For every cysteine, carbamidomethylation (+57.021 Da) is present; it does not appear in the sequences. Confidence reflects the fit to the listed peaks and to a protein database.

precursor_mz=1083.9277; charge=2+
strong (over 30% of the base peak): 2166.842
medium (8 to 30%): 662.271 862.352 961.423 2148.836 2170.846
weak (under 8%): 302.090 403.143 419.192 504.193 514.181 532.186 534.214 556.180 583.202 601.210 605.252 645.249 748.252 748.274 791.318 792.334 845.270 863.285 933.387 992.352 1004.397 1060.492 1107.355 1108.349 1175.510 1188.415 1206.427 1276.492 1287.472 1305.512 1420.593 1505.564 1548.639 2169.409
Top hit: DGETESEDEDVVAEGADEDR
Match confidence: 0.99
Could also be: none found
Elemental formula: C83H127N23O45 | Error: +2.4 ppm | Matched intensity: 87% | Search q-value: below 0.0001 | Organism: Caulobacter vibrioides
Peak labels:
* 419.192 = y(3)
* 534.214 = y(4)
* 605.252 = y(5)
* 662.271 = y(6)
* 791.318 = y(7)
* 862.352 = y(8)
* 961.423 = y(9)
* 1060.492 = y(10)
* 1175.510 = y(11)
* 1548.639 = y(14)
* 933.387 = y(17)(2+)
* 403.143 = b(4)
* 532.186 = b(5)
* 748.274 = b(7)
* 863.285 = b(8)
* 992.352 = b(9)
* 1107.355 = b(10)
* 1206.427 = b(11)
* 1305.512 = b(12)
* 1505.564 = b(14)
* 645.249 = y(6)-NH3
* 514.181 = b(5)-H2O
* 601.210 = b(6)-H2O
* 845.270 = b(8)-H2O
* 1188.415 = b(11)-H2O
* 1287.472 = b(12)-H2O
* 504.193 = a(5)
* 2166.842 = prec
* 1108.349 = b(10) iso1

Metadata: The sample derives from Caulobacter vibrioides NA1000. The sample: strain: NA1000; material: whole cells. The proteins had been digested by trypsin. Instrument of acquisition: timsTOF Pro.